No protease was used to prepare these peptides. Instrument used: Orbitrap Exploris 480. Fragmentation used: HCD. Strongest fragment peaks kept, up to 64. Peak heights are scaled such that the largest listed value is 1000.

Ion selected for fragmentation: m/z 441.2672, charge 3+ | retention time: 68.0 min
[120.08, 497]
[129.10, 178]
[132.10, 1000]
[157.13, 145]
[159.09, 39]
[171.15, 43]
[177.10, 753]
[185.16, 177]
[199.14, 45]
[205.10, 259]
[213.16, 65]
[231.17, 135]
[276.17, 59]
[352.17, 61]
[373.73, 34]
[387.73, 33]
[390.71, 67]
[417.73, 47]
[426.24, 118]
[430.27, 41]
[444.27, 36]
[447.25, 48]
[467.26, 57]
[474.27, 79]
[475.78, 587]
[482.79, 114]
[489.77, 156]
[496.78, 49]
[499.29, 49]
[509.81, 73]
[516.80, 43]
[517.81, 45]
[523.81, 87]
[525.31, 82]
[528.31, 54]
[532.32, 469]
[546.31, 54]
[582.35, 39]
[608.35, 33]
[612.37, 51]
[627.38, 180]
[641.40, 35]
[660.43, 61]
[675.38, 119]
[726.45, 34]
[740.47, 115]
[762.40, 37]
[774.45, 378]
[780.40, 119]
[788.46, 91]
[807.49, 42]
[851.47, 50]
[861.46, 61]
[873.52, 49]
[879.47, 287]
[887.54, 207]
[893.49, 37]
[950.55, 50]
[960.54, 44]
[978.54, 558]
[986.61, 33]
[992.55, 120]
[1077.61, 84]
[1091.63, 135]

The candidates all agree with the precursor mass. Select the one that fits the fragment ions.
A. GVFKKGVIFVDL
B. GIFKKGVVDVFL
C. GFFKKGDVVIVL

C
The number of matched b and y ions is 2 for A, 1 for B and 12 for C.

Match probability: 99%
Annotation:
imm. F 120.08
y1 132.10
int(VV-CO) 171.15
a2 177.10
int(VV) 199.14
b2 205.10
y2-H2O 213.16
y2 231.17
int(FK) 276.17
b3 352.17
b7(2+) 390.71
b9(2+) 489.77
b10(2+) 546.31
b5 608.35
b7-H2O 762.40
b7 780.40
a8 851.47
b8-H2O 861.46
b8 879.47
a9 950.55
b9-H2O 960.54
b9 978.54
b10 1091.63